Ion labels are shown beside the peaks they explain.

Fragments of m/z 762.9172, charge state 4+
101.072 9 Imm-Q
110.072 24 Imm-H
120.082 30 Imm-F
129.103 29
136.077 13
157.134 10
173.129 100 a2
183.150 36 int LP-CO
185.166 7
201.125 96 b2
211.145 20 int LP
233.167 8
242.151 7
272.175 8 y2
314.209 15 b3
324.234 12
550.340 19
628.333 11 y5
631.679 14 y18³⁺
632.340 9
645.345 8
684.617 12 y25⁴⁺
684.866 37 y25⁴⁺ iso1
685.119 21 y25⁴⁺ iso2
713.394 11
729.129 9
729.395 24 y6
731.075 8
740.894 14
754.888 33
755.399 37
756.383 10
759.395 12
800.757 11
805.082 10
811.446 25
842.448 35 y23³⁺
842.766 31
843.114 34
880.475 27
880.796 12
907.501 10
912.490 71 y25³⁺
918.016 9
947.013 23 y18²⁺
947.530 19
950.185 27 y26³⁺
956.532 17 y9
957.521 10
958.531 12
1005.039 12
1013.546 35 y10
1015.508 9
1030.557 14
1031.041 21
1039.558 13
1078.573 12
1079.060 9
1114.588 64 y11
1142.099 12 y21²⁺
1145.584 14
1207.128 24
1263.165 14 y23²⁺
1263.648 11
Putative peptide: TVLPLLEQFDIRGMAHITGGGLTENIPR (confidence 90%)
PTMs: none
Molecular formula: C135H222N38O40S
Intensity explained: 55%
Cleavages seen: 11 of 27
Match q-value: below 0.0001
Residues the ladder does not order: T1-V2, P4-L5, L6-E7, Q8-D10, I11-I17, G20-L22, E24-I26, P27-R28

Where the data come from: The analysed material came from Desulfofundulus sp. TPOSR. Recorded for this sample: strain: TPOSR (DSM 110707); genome: GCF_011393055.1; material: cells; treatment: lactate (20 mM) as electron donor; time: mid-exponential phase. Digestion was done with trypsin. Instrument: Orbitrap Exploris 480, HCD.